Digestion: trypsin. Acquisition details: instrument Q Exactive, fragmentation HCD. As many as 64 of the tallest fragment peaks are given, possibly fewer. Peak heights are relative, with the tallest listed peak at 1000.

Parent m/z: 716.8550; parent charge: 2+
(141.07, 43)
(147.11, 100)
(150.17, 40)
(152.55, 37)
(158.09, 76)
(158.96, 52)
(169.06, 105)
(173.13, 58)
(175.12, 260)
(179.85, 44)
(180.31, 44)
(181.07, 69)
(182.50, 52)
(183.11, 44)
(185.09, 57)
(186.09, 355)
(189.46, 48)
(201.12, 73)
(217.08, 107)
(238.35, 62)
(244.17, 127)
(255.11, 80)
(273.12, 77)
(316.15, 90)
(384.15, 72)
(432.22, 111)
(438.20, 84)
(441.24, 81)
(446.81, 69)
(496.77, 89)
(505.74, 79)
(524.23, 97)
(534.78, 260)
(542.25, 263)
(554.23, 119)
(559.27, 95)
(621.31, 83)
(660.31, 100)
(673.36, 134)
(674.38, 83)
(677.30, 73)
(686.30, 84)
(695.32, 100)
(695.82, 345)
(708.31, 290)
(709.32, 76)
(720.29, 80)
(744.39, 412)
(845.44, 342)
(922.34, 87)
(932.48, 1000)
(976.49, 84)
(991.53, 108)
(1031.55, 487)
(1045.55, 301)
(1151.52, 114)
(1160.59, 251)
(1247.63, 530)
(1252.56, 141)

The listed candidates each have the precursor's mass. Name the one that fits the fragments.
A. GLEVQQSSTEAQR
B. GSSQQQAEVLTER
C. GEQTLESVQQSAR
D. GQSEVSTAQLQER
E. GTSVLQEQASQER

Option D. Matching b and y ions: 1 for A, 1 for B, 1 for C, 11 for D and 2 for E.

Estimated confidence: firm
Interpreted peaks: y1 = 175.12; y3 = 432.22; y5 = 673.36; y6 = 744.39; y7 = 845.44; y8 = 932.48; y9 = 1031.55; y10 = 1160.59; y11 = 1247.63; b2 = 186.09; b3 = 273.12; b2-NH3 = 169.06; b3-H2O = 255.11; b4-H2O = 384.15; a2 = 158.09; internal-SE = 217.08; internal-SEV = 316.15